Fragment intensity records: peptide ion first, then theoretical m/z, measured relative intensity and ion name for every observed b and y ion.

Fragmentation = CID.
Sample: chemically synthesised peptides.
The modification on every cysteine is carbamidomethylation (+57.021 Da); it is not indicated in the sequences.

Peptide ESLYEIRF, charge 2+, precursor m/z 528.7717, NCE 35
166.0863/19.4 y(1)
217.0819/3.2 b(2)
322.1874/100.0 y(2)
330.1660/4.3 b(3)
364.1923/11.8 y(5)^2+
420.7343/17.2 y(6)^2+
435.2714/86.0 y(3)
446.2322/35.5 b(7)^2+
464.2504/2.1 y(7)^2+
493.2293/7.5 b(4)
564.3140/96.8 y(4)
622.2719/5.4 b(5)
727.3774/41.9 y(5)
735.3560/4.3 b(6)
840.4614/9.7 y(6)
891.4570/16.1 b(7)

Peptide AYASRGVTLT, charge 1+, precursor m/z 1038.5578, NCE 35
393.1768/2.0 b(4)
549.2780/31.0 b(5)
606.2994/4.0 b(6)
646.3882/4.0 y(6)
705.3679/6.0 b(7)
733.4203/5.0 y(7)
804.4574/8.0 y(8)
806.4155/16.0 b(8)
919.4996/100.0 b(9)
967.5208/3.0 y(9)

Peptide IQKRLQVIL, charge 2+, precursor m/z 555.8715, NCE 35
242.1499/12.0 b(2)
245.1860/6.0 y(2)
320.2187/2.0 b(5)^2+
344.2544/2.0 y(3)
370.2449/3.0 b(3)
371.2527/2.0 y(6)^2+
384.2480/8.0 b(6)^2+
433.7822/45.0 b(7)^2+
435.3002/7.0 y(7)^2+
472.3130/4.0 y(4)
490.3242/100.0 b(8)^2+
499.3295/18.0 y(8)^2+
526.3460/8.0 b(4)
585.3970/1.0 y(5)
639.4301/9.0 b(5)
741.4981/7.0 y(6)
767.4886/21.0 b(6)
866.5571/25.0 b(7)
869.5931/18.0 y(7)
979.6411/2.0 b(8)

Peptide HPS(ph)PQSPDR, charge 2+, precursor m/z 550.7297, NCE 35
175.1190/9.0 y(1)
235.1190/96.0 b(2)
350.1747/2.0 y(6)^2+
387.1987/13.0 y(3)
402.1173/4.0 b(3)
406.1604/1.0 b(7)^2+
433.6738/27.0 y(7)^2+
474.2307/14.0 y(4)
482.2002/100.0 y(8)^2+
602.2892/4.0 y(5)
627.2286/3.0 b(5)
699.3420/71.0 y(6)
714.2607/4.0 b(6)
866.3404/49.0 y(7)
926.3404/6.0 b(8)
963.3931/8.0 y(8)

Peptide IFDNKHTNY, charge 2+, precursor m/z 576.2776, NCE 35
182.0812/18.0 y(1)
261.1598/5.0 b(2)
296.1241/3.0 y(2)
331.6665/2.0 y(5)^2+
376.1867/7.0 b(3)
378.1954/2.0 b(6)^2+
388.6879/2.0 y(6)^2+
397.1718/4.0 y(3)
446.2014/7.0 y(7)^2+
485.7407/100.0 b(8)^2+
490.2296/2.0 b(4)
519.7356/24.0 y(8)^2+
534.2307/14.0 y(4)
618.3246/2.0 b(5)
662.3256/3.0 y(5)
755.3835/2.0 b(6)
776.3686/6.0 y(6)
856.4312/9.0 b(7)
891.3955/16.0 y(7)
970.4741/56.0 b(8)
1038.4640/2.0 y(8)

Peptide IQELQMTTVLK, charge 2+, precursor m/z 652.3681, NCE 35
242.1499/23.0 b(2)
260.1969/5.0 y(2)
359.2653/3.0 y(3)
371.1925/20.0 b(3)
460.3130/12.0 y(4)
467.2755/1.0 y(8)^2+
484.2766/12.0 b(4)
561.3607/12.0 y(5)
595.8261/14.0 y(10)^2+
612.3351/6.0 b(5)
692.4011/22.0 y(6)
743.3756/5.0 b(6)
820.4597/34.0 y(7)
844.4233/5.0 b(7)
933.5438/32.0 y(8)
945.4710/2.0 b(8)
1044.5394/6.0 b(9)
1062.5863/100.0 y(9)
1157.6234/6.0 b(10)
1190.6449/2.0 y(10)

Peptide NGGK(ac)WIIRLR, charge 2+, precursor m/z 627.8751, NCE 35
229.0931/11.0 b(3)
288.2030/25.0 y(2)
335.7398/2.0 y(5)^2+
399.1987/32.0 b(4)
428.7794/10.0 y(6)^2+
444.3041/15.0 y(3)
484.2773/8.0 b(8)^2+
513.8322/31.0 y(7)^2+
540.8193/100.0 b(9)^2+
542.3429/41.0 y(8)^2+
557.3882/27.0 y(4)
570.8536/45.0 y(9)^2+
585.2780/45.0 b(5)
670.4722/22.0 y(5)
698.3621/20.0 b(6)
811.4461/12.0 b(7)
856.5516/28.0 y(6)
967.5472/42.0 b(8)
1026.6571/3.0 y(7)
1080.6312/59.0 b(9)
1083.6786/1.0 y(8)